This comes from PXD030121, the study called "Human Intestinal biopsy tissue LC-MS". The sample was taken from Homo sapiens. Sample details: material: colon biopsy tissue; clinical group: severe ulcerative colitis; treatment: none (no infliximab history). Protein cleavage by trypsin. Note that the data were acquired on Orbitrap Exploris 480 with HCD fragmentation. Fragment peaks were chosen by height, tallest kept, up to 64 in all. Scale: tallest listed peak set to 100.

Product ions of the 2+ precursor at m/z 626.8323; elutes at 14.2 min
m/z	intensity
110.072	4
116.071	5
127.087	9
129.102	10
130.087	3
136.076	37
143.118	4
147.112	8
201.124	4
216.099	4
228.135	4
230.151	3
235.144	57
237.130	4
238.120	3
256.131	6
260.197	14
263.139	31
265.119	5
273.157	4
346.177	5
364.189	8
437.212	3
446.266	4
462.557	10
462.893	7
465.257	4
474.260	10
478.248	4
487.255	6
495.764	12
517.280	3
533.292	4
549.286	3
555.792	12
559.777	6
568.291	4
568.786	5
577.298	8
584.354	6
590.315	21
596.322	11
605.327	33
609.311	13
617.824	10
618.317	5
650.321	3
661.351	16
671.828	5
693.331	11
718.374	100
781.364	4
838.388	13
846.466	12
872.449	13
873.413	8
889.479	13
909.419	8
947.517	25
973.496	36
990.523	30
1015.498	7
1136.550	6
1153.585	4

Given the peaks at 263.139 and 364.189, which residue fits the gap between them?
Here the gap is 101.050, a match for threonine (T) with its residue mass of 101.048.

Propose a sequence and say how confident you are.
VYTK[Carbamyl]GAGSGELK [probable]

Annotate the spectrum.
718.374 [y8] | 235.144 [a2] | 136.076 [Y immonium] | 973.496 [y10-NH3] | 263.139 [b2] | 990.523 [y10] | 590.315 [y6] | 661.351 [y7] | 260.197 [y2] | 872.449 [y9-NH3] | 889.479 [y9] | 495.764 [y10^2] | 129.102 [y1-H2O] | 617.824 [precursor-H2O^2] | 147.112 [y1] | 364.189 [b3] | 577.298 [y11^2] | 1136.550 [y11-NH3] | 487.255 [y10-NH3^2] | 265.119 [internal YT] | 618.317 [precursor-NH3^2] | 568.786 [y11-NH3^2] | 346.177 [b3-H2O] | 273.157 [internal TK[Carbamyl]] | 533.292 [y5] | 568.291 [y11-H2O^2] | 1153.585 [y11] | 216.099 [internal AGS] | 130.087 [y1-NH3] | 517.280 [b4-H2O]

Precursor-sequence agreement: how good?
Error in ppm: +3.3 (calculated m/z 626.8302).

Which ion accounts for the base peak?
The ion observed at m/z 718.374 is y8. It represents the last 8 residues (GAGSGELK), charge 1+.

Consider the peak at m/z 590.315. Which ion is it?
The identity of the m/z 590.315 peak is y6: the last 6 residues (GSGELK), charge 1+.

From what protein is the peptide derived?
Filamin-A (FLNA, P21333), residues 505 to 516.